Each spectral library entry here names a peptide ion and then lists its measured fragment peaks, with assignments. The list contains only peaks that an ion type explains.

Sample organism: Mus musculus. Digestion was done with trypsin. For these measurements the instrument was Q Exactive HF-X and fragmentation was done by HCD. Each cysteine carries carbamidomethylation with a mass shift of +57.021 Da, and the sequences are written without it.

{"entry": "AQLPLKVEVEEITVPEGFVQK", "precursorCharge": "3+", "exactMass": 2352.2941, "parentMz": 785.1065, "peaks": [[102.056, 84, "immonium E"], [120.081, 132, "immonium F"], [129.103, 147, "y1-H2O"], [147.113, 66, "y1"], [183.077, 73, "b2-NH3"], [197.129, 69, "internal-VP"], [200.103, 501, "b2"], [275.173, 74, "y2"], [308.161, 52, "internal-VPE-H2O"], [313.187, 205, "b3"], [326.171, 58, "internal-VPE"], [374.241, 61, "y3"], [402.717, 191, "y7^2+"], [431.194, 54, "internal-PEGF"], [530.259, 68, "internal-PEGFV"], [578.330, 95, "y5"], [618.847, 96, "b11^2+"], [716.908, 64, "b13-H2O^2+"], [804.426, 999, "y7"], [903.494, 130, "y8"], [978.601, 67, "b9"], [1004.543, 169, "y9"], [1095.586, 53, "b20-NH3^2+"], [1107.644, 81, "b10"], [1228.651, 64, "y11-H2O"], [1236.685, 154, "b11"]]}
Certainty: very strong